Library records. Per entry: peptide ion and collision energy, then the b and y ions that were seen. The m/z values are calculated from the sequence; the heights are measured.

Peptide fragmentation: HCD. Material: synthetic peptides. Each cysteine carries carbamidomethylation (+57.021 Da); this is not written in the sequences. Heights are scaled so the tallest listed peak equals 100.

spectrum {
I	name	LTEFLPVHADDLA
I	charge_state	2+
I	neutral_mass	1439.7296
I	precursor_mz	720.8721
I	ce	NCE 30
m/z|Intensity|label
203.139|9|y2
215.139|30|b2
344.182|20|b3
491.250|23|b4
604.334|5|b5
641.289|34|y6
740.357|4|y7
837.410|100|y8
950.494|23|y9
1097.563|21|y10
1226.605|20|y11
1238.605|14|b11
1327.653|8|y12
}

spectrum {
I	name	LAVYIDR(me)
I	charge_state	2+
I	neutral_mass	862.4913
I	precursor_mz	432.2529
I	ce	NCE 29
m/z|Intensity|label
185.128|52|b2
189.135|35|y1
284.197|6|b3
290.658|2|y4²⁺
304.162|7|y2
340.192|2|y5²⁺
417.246|40|y3
580.309|100|y4
679.377|91|y5
750.414|45|y6
}

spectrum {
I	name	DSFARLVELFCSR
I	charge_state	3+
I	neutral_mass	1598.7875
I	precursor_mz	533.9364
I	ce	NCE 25
m/z|Intensity|label
175.119|1|y1
203.066|21|b2
211.594|2|y3²⁺
262.151|8|y2
285.129|19|y4²⁺
289.140|2|b5²⁺
341.671|13|y5²⁺
345.682|10|b6²⁺
350.135|2|b3
395.216|8|b7²⁺
406.192|3|y6²⁺
421.172|1|b4
422.182|41|y3
455.726|1|y7²⁺
459.738|16|b8²⁺
516.280|5|b9²⁺
569.250|69|y4
577.273|6|b5
590.319|8|y9²⁺
625.837|54|y10²⁺
682.334|37|y5
690.357|28|b6
699.372|100|y11²⁺
742.888|3|y12²⁺
789.425|16|b7
811.377|37|y6
910.445|2|y7
918.468|33|b8
1031.552|11|b9
}

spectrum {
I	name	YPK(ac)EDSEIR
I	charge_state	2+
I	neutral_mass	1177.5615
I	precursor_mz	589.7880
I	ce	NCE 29
m/z|Intensity|label
175.119|3|y1
261.123|3|b2
288.203|12|y2
431.229|8|b3
459.730|6|y7²⁺
504.278|6|y4
508.256|100|y8²⁺
560.271|2|b4
619.305|7|y5
675.298|2|b5
748.347|17|y6
891.373|2|b7
918.453|21|y7
1015.505|7|y8
}

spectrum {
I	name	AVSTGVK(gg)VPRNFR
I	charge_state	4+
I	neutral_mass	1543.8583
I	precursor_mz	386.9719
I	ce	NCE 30
m/z|Intensity|label
171.113|8|b2
175.119|5|y1
345.196|10|y5²⁺
377.224|2|y8³⁺
394.730|10|y6²⁺
396.232|1|y9³⁺
429.914|3|y10³⁺
436.230|1|y3
515.799|33|y7²⁺
565.333|27|y8²⁺
592.331|1|y4
593.844|100|y9²⁺
644.368|19|y10²⁺
687.884|14|y11²⁺
689.384|3|y5
}

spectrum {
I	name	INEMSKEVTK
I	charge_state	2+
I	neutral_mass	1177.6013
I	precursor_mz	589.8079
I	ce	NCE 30
m/z|Intensity|label
147.113|22|y1
248.160|28|y2
347.229|13|y3
411.723|5|y7²⁺
476.271|17|y4
533.266|25|y9²⁺
691.398|3|y6
703.344|5|b6
822.439|4|y7
832.387|5|b7
931.455|6|b8
1032.503|5|b9
1065.525|100|y9
}

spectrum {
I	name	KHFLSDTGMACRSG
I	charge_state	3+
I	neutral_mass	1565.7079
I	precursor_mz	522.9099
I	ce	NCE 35
m/z|Intensity|label
163.071|2|y2
240.105|2|y4²⁺
266.161|7|b2
275.624|7|y5²⁺
319.172|7|y3
341.144|3|y6²⁺
364.690|5|b6²⁺
413.230|5|b3
415.214|3|b7²⁺
443.725|5|b8²⁺
479.203|43|y4
526.314|4|b4
550.240|100|y5
613.346|3|b5
681.281|24|y6
728.373|6|b6
738.302|33|y7
829.420|2|b7
839.350|5|y8
886.442|14|b8
954.377|1|y9
1017.482|2|b9
1041.409|2|y10
}

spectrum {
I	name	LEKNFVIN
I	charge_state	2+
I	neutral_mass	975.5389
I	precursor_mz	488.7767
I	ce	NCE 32
m/z|Intensity|label
133.061|100|y1
243.134|12|b2
246.145|30|y2
371.229|6|b3
485.272|7|b4
606.325|12|y5
632.340|25|b5
731.409|42|b6
734.420|14|y6
844.493|10|b7
863.462|7|y7
}